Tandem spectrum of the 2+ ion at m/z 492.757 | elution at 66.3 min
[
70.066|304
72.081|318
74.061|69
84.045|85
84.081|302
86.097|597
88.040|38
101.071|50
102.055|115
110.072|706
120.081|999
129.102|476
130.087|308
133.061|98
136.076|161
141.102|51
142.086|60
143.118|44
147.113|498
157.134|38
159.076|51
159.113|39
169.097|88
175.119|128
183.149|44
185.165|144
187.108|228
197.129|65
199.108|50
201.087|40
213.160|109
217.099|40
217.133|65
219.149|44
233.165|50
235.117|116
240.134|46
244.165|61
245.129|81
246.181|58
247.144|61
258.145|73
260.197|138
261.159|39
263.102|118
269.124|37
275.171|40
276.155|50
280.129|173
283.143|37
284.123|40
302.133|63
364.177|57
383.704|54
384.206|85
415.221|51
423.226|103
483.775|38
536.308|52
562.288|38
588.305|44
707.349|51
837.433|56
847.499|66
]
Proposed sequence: FDK[Carboxymethyl]IFEK
Chance of being right: 0.75
Could also be: none in contention
Measured neutral mass: 983.499 Da
Assignments:
ion	m/z
imm(E-H2O)	84.045
imm(K-NH3)	84.081
imm(L/I)	86.097
imm(D)	88.040
imm(E)	102.055
imm(F)	120.081
y1-H2O	129.102
y1-NH3	130.087
y1	147.113
y2-H2O	258.145
b2	263.102
y2	276.155
internal DK[Carboxymethyl]I	415.221
y3	423.226
y4	536.308
b4	562.288
y6	837.433

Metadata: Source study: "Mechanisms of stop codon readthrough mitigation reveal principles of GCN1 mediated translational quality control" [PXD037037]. Organisms in this study: Caenorhabditis elegans and Homo sapiens. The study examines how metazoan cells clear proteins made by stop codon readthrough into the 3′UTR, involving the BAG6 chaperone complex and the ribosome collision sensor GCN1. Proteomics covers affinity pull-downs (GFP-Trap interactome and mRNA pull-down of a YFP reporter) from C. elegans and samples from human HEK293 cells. Peptides were produced with trypsin as the protease. MS instrument: Q Exactive HF | fragmentation: HCD.